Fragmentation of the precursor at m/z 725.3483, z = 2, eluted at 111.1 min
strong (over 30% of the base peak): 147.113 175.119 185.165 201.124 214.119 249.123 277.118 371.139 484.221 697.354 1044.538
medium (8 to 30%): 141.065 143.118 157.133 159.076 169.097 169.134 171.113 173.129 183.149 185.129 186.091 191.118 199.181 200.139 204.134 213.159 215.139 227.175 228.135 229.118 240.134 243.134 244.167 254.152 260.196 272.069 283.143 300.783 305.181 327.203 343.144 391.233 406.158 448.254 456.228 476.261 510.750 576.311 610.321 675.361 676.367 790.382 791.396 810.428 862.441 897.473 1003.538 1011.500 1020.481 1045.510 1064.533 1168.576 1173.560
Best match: FEEFSLSGTFGTK - very high, 99%
PTMs: none; Formula: C67H96N14O22; Mass error: -0.2 ppm; Intensity explained: 27%; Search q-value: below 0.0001; From protein: Similar to Vanin-3 (Predicted) (Vnn3, A6JUN4); Protein's organism: Rattus norvegicus; Observed mass: 1448.682 Da
Fragment assignments:
249.123: a(2)
277.118: b(2)
147.113: y(1)
697.354: y(7)
1044.538: y(10)
897.473: y(9)
1173.560: y(11)
610.321: y(6)
810.428: y(8)
406.158: b(3)
305.181: y(3)

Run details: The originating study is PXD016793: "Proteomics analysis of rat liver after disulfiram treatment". Species sampled: Rattus norvegicus. Sample conditions: strain: Sprague-Dawley; material: liver; treatment: disulfiram; dose: 100 mg/kg body weight; medium: standard diet; time: 12 weeks. Protease: trypsin. The peptide ions were fragmented by HCD; the mass spectrometer was Q Exactive.